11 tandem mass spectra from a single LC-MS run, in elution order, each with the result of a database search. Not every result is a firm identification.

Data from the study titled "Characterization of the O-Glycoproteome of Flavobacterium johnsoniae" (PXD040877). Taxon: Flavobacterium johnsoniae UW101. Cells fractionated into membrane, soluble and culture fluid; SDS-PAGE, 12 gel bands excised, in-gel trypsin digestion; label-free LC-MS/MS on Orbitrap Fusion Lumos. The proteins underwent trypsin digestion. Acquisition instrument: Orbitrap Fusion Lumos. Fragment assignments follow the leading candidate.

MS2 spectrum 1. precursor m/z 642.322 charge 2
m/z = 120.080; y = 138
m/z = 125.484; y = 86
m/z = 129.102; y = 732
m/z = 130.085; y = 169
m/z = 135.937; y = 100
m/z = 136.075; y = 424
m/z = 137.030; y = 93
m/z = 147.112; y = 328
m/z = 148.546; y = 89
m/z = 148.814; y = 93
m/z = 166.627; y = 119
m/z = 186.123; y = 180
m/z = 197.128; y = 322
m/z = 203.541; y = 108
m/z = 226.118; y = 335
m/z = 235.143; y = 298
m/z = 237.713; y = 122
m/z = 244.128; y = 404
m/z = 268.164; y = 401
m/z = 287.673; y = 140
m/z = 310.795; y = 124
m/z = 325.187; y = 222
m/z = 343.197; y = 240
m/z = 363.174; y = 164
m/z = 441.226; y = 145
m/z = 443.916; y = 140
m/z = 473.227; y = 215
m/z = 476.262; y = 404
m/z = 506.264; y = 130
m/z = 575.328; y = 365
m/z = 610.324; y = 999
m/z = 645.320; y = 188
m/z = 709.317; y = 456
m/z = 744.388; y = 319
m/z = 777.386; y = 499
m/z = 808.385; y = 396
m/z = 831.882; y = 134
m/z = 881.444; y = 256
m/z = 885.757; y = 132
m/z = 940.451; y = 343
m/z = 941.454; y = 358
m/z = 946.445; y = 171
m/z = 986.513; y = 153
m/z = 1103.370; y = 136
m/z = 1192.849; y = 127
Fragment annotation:
y1 +K 147.11
y6 709.32
y7 +V 808.39
y8++ +H 473.23
b2 +[Delta:H(2)C(2)]-LG 197.13
b3 +A 268.16
b5 +AH 476.26
b6 +V 575.33
y1-H2O 129.10
y1-NH3 130.09
y2-H2O 244.13
y6-CH4SO 645.32
y7-CH4SO 744.39
y8-CH4SO 881.44
y8-CH4SO++ 441.23
prec-CH4SO++ 610.32
Leading candidate: [Delta:H(2)C(2)]-LGAAHVVNSM[Oxidation]DK - 0.90
Share of listed intensity explained: 53%

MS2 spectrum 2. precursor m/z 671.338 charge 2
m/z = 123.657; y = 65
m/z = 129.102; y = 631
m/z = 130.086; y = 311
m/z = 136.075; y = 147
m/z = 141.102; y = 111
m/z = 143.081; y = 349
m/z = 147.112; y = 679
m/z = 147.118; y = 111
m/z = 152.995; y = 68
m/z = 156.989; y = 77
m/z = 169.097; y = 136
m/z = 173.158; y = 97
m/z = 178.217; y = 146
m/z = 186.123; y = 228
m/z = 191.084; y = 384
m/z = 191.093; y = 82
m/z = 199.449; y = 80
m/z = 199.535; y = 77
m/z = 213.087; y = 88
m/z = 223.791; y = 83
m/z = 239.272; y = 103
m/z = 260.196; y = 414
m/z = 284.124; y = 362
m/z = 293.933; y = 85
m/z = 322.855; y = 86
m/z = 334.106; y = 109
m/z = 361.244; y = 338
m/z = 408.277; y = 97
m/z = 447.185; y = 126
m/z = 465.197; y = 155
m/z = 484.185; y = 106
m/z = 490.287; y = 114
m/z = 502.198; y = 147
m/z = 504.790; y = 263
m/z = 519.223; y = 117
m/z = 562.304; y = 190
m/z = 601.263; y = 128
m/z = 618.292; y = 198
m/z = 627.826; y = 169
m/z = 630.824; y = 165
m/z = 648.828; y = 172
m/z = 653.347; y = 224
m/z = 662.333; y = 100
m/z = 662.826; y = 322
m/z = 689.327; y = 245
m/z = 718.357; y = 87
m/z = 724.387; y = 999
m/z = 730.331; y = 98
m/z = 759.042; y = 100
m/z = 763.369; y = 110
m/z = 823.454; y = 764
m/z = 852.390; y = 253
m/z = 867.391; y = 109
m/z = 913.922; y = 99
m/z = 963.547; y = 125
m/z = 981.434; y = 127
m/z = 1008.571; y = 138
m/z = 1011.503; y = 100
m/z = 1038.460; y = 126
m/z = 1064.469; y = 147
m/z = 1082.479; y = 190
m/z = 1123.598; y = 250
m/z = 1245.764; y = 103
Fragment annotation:
y1 +K 147.11
y2 +L 260.20
y3 +T 361.24
y4 +E 490.29
y5 +Y 653.35
y6 +A 724.39
y7 +V 823.45
y8 +K[Carbamidomethyl] 1008.57
y8++ 504.79
y9 +D 1123.60
y9++ 562.30
y10++ +M 627.83
b3 +SMD 334.11
b4 +K[Carbamidomethyl] 519.22
b5 +V 618.29
b6 +A 689.33
b7 +Y 852.39
b8 +E 981.43
b9 +T 1082.48
y1-H2O 129.10
y1-NH3 130.09
b4-NH3 502.20
b5-NH3 601.26
b9-H2O 1064.47
a2 191.08
prec-H2O++ 662.33
prec-NH3++ 662.83
int(AYET) 465.20
imm Y 136.08
Leading candidate: SMDK[Carbamidomethyl]VAYETLK - 0.90
Share of listed intensity explained: 67%

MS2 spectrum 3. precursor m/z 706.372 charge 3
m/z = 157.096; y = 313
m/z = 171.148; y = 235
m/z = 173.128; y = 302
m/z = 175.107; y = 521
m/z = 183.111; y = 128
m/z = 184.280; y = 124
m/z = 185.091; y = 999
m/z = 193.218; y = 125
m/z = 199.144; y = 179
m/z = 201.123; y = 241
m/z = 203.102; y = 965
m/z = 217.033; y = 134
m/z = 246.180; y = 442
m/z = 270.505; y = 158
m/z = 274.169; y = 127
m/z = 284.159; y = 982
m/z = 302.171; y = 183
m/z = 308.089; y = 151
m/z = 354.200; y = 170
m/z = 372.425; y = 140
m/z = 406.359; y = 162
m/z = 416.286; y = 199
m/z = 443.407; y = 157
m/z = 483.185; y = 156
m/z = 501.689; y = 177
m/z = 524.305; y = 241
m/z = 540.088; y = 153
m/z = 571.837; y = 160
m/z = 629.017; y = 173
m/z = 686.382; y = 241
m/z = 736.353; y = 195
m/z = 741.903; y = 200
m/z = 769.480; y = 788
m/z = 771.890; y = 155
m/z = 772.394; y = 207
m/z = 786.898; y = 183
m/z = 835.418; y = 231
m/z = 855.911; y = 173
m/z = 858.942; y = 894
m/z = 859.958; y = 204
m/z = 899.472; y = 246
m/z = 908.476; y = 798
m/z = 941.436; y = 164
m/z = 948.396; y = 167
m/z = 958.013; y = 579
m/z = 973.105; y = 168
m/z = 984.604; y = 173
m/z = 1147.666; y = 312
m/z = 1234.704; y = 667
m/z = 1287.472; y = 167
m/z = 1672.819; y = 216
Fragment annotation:
y2 +VK 246.18
y3++ +V 173.13
y4 +A 416.29
y7 +PE[Methyl]L 769.48
y9 +SK 984.60
y10 +Y 1147.67
y11 +S 1234.70
y12++ +H 686.38
y15++ +TDE 858.94
y16++ +V 908.48
y17++ +V 958.01
b2 +TT 203.10
b3 +V 302.17
y13-H2O++ 741.90
y16-H2O++ 899.47
b2-H2O 185.09
b3-H2O 284.16
a2 175.11
int(VV-CO) 171.15
int(TV-H2O) 183.11
int(VV) 199.14
int(TV) 201.12
int(PE[Methyl]L) 354.20
int(TDEH) 483.19
int(PE[Methyl]LAV) 524.31
Leading candidate: TTVVTDEHSYSKPE[Methyl]LAVVK - 0.85
Share of listed intensity explained: 71%

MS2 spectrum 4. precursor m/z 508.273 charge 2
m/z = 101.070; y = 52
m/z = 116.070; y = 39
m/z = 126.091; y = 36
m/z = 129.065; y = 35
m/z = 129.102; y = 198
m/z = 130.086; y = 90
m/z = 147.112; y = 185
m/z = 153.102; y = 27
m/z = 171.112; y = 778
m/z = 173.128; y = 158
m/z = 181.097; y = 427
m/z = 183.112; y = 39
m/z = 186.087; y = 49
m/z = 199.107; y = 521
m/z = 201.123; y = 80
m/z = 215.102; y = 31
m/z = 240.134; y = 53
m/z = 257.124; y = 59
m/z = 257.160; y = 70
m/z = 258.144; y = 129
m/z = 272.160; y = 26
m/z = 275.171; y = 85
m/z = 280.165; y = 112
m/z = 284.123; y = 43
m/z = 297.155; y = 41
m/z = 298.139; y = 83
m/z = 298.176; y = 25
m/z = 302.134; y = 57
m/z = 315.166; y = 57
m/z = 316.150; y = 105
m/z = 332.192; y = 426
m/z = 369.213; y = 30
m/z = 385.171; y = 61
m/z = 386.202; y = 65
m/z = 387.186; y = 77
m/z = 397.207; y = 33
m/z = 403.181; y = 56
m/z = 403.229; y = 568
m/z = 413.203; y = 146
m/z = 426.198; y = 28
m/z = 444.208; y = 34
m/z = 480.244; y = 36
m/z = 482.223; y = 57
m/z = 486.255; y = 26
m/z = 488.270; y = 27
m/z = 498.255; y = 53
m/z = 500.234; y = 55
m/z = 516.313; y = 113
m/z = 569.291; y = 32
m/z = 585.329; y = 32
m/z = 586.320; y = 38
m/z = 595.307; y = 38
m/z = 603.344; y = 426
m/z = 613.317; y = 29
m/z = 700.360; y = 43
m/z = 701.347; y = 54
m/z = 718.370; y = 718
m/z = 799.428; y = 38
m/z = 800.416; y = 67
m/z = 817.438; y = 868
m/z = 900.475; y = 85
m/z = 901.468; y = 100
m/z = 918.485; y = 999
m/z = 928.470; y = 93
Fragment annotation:
y1 +K 147.11
y2 +Q 275.17
y3 +G 332.19
y4 +A 403.23
y5 +I 516.31
y6 +S 603.34
y7 +D 718.37
y8 +V 817.44
y9 +T 918.49
b2 +PT 199.11
b3 +V 298.18
b4 +D 413.20
b5 +S 500.23
b6 +I 613.32
y1-H2O 129.10
y1-NH3 130.09
y2-H2O 257.16
y2-NH3 258.14
y3-NH3 315.17
y4-NH3 386.20
y6-H2O 585.33
y6-NH3 586.32
y7-H2O 700.36
y7-NH3 701.35
y8-H2O 799.43
y8-NH3 800.42
y9-H2O 900.48
y9-NH3 901.47
b2-H2O 181.10
b3-H2O 280.17
b5-H2O 482.22
b6-H2O 595.31
a2 171.11
int(AG) 129.07
int(TV-CO) 173.13
int(TV-H2O) 183.11
int(GQ) 186.09
int(TV) 201.12
int(VD) 215.10
int(AGQ) 257.12
int(SIA) 272.16
int(VDS-H2O) 284.12
int(TVD-H2O) 298.14
int(VDS) 302.13
int(TVD) 316.15
int(DSIA) 387.19
int(TVDS) 403.18
imm Q 101.07
Leading candidate: PTVDSIAGQK - 0.99
Share of listed intensity explained: 93%
Termini: one end was not made by the enzyme

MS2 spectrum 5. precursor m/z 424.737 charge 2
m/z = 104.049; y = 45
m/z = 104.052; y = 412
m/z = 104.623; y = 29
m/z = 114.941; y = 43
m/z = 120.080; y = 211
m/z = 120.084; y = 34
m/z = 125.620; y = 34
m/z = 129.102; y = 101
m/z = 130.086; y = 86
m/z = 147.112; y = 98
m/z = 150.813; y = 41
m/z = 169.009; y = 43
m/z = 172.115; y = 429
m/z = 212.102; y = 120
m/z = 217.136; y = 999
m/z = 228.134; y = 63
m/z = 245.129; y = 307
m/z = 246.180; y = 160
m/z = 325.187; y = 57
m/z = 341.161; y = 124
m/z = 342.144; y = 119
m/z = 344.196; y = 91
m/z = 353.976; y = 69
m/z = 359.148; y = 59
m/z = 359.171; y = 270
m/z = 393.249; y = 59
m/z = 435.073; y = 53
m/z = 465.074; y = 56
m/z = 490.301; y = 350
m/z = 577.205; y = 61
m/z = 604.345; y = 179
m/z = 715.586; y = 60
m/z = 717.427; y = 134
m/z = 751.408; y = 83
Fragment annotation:
y1 +K 147.11
y2 +V 246.18
y3 +F 393.25
y4 +P 490.30
y5 +N 604.35
y6 +I 717.43
b2 +MI 245.13
b3 +N 359.17
y1-H2O 129.10
y1-NH3 130.09
b3-H2O 341.16
b3-NH3 342.14
a2 217.14
int(NP) 212.10
int(IN) 228.13
int(INP) 325.19
int(PFV) 344.20
imm M 104.05
imm F 120.08
Leading candidate: MINPFVK - 0.99
Share of listed intensity explained: 78%
Termini: one end was not made by the enzyme

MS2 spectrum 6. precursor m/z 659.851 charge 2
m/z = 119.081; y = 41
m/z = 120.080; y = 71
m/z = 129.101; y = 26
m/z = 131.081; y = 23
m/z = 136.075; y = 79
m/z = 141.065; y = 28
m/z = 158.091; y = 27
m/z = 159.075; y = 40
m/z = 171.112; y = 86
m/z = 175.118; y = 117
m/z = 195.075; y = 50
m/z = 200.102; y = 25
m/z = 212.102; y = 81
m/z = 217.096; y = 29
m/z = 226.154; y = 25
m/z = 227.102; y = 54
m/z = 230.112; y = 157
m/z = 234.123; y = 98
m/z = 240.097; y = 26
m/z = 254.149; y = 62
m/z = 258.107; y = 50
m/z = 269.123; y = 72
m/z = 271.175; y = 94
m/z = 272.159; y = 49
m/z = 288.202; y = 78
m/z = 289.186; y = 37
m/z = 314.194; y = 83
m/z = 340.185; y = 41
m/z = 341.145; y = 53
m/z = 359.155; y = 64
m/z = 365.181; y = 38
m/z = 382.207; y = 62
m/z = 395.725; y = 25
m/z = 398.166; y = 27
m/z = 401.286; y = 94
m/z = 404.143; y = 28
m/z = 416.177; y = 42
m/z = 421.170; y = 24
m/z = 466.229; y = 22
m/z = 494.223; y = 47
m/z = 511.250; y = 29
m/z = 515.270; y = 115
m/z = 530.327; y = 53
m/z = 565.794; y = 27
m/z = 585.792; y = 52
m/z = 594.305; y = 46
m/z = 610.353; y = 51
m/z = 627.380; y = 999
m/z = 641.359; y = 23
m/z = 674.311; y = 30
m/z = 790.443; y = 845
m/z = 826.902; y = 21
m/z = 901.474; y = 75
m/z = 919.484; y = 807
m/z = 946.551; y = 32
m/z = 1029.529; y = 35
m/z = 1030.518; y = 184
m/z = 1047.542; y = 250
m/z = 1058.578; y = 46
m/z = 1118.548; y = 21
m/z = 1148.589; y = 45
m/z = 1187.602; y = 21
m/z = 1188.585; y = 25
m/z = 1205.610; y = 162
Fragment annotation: nothing assigned
Leading candidate: unidentified

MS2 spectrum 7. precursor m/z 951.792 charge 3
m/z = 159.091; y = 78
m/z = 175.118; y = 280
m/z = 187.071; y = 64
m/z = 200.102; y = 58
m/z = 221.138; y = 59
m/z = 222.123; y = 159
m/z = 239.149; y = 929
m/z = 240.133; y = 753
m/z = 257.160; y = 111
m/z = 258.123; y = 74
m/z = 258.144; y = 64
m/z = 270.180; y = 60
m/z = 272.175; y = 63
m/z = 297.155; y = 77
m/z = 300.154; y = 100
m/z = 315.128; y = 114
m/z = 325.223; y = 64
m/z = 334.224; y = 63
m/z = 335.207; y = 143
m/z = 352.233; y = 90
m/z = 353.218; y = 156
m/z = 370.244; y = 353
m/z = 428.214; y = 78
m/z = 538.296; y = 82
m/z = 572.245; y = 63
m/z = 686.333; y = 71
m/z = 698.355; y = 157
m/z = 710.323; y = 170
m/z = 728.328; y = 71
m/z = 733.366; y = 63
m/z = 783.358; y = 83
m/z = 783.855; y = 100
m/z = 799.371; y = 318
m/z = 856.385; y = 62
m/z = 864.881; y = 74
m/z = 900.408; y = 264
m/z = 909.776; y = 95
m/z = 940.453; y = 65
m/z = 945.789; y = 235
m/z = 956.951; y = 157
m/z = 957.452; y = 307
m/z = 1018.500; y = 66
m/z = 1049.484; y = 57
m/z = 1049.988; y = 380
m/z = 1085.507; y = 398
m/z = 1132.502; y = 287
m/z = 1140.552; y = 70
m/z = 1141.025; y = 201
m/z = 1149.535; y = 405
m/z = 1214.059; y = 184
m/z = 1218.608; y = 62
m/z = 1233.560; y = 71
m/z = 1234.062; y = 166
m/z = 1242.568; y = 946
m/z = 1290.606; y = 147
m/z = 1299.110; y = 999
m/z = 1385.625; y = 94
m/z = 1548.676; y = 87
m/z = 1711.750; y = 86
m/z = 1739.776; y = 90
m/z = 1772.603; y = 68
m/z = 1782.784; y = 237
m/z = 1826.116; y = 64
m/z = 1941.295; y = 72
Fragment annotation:
y1 +R 175.12
y5 728.33
y6 +A 799.37
y9 +GFE 1132.50
y12++ +YNR 783.36
y14++ +AY 900.41
y15++ +I 956.95
y16++ +W 1049.99
y17++ +A 1085.51
y18++ +Q 1149.54
y19++ +E 1214.06
y20++ +G 1242.57
y21++ +I 1299.11
b2 +QK 257.16
b3 +I 370.24
y5-H2O 710.32
y11-NH3 1385.63
y12-NH3 1548.68
y13-NH3 1711.75
y14-NH3 1782.78
y18-NH3++ 1141.03
y20-H2O++ 1233.56
y20-NH3++ 1234.06
y21-NH3++ 1290.61
b2-H2O 239.15
b2-NH3 240.13
b3-H2O 352.23
b3-NH3 353.22
b5-H2O 538.30
prec-H2O+++ 945.79
int(GE) 187.07
int(QA) 200.10
int(AW) 258.12
int(IGE) 300.15
int(GEQ) 315.13
int(IGEQ) 428.21
imm W 159.09
y12++ isotope 783.86
y15++ isotope 957.45
Leading candidate: QKIGEQAWIAYYNRGFEAW[Oxidation]TSYR - 0.70

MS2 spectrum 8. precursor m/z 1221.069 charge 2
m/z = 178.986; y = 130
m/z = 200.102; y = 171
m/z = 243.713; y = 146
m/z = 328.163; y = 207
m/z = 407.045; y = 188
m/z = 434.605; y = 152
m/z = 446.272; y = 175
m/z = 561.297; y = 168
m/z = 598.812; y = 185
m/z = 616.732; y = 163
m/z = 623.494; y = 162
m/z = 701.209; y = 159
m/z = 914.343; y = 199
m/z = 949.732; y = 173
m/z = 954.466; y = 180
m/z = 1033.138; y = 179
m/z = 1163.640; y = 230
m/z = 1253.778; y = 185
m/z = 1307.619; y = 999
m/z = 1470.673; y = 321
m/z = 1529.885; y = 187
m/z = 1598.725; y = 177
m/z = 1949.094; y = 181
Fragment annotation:
y4 446.27
y5 +D 561.30
y11 1307.62
y12 +Y 1470.67
y13 +Q 1598.73
b2 +AQ 200.10
b3 +Q 328.16
Leading candidate: AQQWTEVQYPQETQYDLTGR - 0.90
Share of listed intensity explained: 44%
Termini: one end was not made by the enzyme

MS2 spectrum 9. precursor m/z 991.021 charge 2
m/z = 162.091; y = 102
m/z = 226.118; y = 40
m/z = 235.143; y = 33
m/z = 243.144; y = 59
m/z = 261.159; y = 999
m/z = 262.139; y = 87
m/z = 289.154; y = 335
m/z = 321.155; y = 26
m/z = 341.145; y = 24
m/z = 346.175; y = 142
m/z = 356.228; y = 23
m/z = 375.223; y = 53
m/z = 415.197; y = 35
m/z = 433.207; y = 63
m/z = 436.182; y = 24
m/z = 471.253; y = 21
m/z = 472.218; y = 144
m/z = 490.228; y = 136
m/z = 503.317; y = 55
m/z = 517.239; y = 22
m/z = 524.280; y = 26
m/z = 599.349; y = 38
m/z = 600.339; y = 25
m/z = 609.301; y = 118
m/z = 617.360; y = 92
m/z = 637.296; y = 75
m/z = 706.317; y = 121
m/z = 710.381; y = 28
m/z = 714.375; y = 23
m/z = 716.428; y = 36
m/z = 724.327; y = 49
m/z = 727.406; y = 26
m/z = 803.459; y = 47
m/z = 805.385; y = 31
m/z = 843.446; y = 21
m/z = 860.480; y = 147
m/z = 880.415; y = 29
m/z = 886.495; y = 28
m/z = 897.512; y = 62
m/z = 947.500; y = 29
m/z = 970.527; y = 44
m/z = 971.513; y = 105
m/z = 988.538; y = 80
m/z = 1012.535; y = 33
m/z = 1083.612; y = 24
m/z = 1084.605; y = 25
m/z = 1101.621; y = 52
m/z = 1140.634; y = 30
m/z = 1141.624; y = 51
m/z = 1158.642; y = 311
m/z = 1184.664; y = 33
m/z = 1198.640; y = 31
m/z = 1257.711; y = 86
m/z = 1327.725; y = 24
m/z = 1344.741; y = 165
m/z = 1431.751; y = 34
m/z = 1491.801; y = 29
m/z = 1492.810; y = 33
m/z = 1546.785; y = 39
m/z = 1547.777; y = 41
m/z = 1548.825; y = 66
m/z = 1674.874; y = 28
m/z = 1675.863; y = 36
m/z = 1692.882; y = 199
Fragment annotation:
y2 +DK 262.14
y3 +I 375.22
y4 +K 503.32
y5 +N 617.36
y6 +V 716.43
y7 +S 803.46
y8 +G 860.48
y9 +Q 988.54
y10 +L 1101.62
y11 +G 1158.64
y12 +V 1257.71
y13 +S 1344.74
y14 +F 1491.80
y15 +G 1548.83
y17 +GS 1692.88
b2 +[Delta:H(2)C(2)]-YV 289.15
b3 +G 346.18
b4 +S 433.21
b5 +G 490.23
b6 +F 637.30
b7 +S 724.33
b9 +VG 880.42
y5-H2O 599.35
y8-NH3 843.45
y9-H2O 970.53
y9-NH3 971.51
y10-H2O 1083.61
y10-NH3 1084.61
y11-H2O 1140.63
y11-NH3 1141.62
y13-NH3 1327.73
y17-H2O 1674.87
y17-NH3 1675.86
b4-H2O 415.20
b5-H2O 472.22
b7-H2O 706.32
b8-H2O 805.39
a1 162.09
a2 261.16
a6 609.30
int(NK) 243.14
int(NKI) 356.23
int(NKID) 471.25
y14 isotope 1492.81
Leading candidate: [Delta:H(2)C(2)]-YVGSGFSVGLQGSVNKIDK - 0.85
Share of listed intensity explained: 88%

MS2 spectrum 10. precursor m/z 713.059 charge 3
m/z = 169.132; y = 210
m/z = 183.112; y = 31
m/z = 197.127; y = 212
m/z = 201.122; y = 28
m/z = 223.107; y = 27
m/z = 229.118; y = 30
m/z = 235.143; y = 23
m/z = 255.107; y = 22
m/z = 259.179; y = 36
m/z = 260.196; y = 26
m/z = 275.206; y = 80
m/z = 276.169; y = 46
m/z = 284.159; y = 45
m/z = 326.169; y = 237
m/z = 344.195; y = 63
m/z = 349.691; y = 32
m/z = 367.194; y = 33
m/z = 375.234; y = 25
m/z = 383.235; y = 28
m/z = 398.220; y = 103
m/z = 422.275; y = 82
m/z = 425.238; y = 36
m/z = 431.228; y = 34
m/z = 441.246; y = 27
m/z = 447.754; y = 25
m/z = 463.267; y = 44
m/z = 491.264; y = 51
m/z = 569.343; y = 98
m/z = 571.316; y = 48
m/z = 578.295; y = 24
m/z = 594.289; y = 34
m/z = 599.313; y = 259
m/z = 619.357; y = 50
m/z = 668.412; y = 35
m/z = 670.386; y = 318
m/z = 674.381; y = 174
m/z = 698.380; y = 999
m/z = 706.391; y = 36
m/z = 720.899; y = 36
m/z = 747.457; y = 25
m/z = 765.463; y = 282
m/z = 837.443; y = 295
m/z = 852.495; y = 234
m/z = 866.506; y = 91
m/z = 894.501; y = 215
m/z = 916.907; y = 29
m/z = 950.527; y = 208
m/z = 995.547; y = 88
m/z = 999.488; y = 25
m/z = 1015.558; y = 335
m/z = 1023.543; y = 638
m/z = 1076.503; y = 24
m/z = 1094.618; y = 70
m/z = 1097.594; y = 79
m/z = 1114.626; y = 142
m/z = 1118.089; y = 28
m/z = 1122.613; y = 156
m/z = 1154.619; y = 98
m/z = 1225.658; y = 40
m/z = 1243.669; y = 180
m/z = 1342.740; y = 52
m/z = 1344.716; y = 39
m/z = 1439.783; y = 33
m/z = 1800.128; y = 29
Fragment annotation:
y2 +KK 275.21
y3 +F 422.28
y4 +F 569.34
y5 +V 668.41
y6 +P 765.46
y6++ 383.24
y7 +S 852.50
y8 +Y 1015.56
y9 +V 1114.63
y10 +E 1243.67
y11 +V 1342.74
y12 +P 1439.78
b3 +[Acetyl]-RLE 441.25
b5 +SA 599.31
b6 +V 698.38
b6++ 349.69
b7++ +P 398.22
b8 +V 894.50
b8++ 447.75
b9 +E 1023.54
b10 +V 1122.61
y9-NH3 1097.59
y10-H2O 1225.66
a5 571.32
a6 670.39
a8 866.51
a9 995.55
a10 1094.62
int(VP-CO) 169.13
int(VP) 197.13
int(VE-CO) 201.12
int(VE) 229.12
int(FK) 276.17
int(SPV) 284.16
int(PVE) 326.17
int(PVF) 344.20
int(VPVE) 425.24
int(SPVF) 431.23
int(PVFF) 491.26
int(PVFFK) 619.36
Leading candidate: [Acetyl]-RLESAVPVEVYSPVFFKK - 0.80

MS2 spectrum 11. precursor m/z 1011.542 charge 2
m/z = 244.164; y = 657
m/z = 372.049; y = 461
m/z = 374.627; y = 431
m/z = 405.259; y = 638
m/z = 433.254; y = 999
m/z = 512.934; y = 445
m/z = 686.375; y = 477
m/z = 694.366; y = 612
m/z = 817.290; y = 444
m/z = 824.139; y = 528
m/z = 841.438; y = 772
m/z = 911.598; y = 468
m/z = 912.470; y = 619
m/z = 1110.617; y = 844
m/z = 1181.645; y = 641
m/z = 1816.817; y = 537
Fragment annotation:
y2 +PK 244.16
y6 686.38
y10 1110.62
y11 +A 1181.65
b4 433.25
b6 +FN 694.37
b7 +F 841.44
b8 +A 912.47
a4 405.26
Leading candidate: [Delta:H(2)C(2)]-IGVHFNFAPVLDINTNPK - 0.35